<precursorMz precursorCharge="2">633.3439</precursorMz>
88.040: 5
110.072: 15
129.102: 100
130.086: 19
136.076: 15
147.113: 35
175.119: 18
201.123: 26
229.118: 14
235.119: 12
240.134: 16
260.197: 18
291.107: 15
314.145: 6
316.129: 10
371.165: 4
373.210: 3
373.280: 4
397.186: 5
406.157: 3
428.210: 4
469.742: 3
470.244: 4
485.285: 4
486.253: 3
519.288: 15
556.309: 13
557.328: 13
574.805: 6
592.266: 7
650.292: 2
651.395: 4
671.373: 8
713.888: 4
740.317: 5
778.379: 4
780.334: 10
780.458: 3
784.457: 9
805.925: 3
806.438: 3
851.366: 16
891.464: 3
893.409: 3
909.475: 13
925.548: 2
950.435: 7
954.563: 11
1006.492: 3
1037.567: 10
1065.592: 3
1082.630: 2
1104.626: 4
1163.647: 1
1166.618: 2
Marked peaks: 147.11 y1 | 260.20 y2 | 373.28 y3 | 651.40 y5 | 909.48 y7 | 1037.57 y8 | 519.29 y8++ | 1166.62 y9 | 229.12 b2 | 486.25 b4 | 893.41 b7 | 1006.49 b8 | 129.10 y1-H2O | 130.09 y1-NH3 | 891.46 y7-H2O | 574.81 y9-H2O++ | 201.12 a2
Suggested sequence: VEKEEFMILK
Match probability: 0.99
Formula: C58H96N12O17S; Theoretical neutral mass: 1264.6737 Da; Intensity explained: 51%; Source protein: Steroid hormone receptor ERR2 (Esrrb, Q61539); Protein positions: 336-345; Observed mass: 1264.673 Da; Order not fixed by the main ion series: F6-M7

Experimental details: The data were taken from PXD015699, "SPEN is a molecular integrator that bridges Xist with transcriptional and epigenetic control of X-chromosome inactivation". The material is from Mus musculus. The sample: material: nuclear extract; extract: GFP-trap immunoprecipitate. Proteolysis: trypsin. The spectra come from Q Exactive HF-X, and fragmentation was by HCD.